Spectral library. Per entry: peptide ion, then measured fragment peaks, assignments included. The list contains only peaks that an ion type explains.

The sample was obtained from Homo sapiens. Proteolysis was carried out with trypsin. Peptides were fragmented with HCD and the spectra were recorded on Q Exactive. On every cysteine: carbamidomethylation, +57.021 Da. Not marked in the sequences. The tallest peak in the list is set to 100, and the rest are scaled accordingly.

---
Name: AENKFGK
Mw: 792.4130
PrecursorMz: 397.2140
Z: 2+
mz: [102.055, 120.081, 129.102, 130.086, 147.113, 173.092, 186.124, 201.087, 204.134, 243.145, 297.173, 351.202, 352.689, 361.695, 388.700, 390.213, 447.234, 479.297, 519.256, 572.282, 576.314, 590.292, 593.339, 704.371, 705.357, 722.382]
ab: [34, 6, 49, 15, 17, 100, 7, 37, 28, 20, 9, 63, 38, 6, 5, 22, 6, 19, 6, 5, 15, 5, 78, 13, 9, 30]
ann: ["immonium E", "immonium F", "y1-18", "y1-17", "y1", "a2", "y2-18", "b2", "y2", "int(NK)", "y5^2", "y3", "y6-18^2", "y6^2", "prec-17^2", "int(NKF)", "int(NKFG)", "y4", "int(ENKF)", "b5-18", "y5-17", "b5", "y5", "y6-18", "y6-17", "y6"]
ID confidence: very high, 99%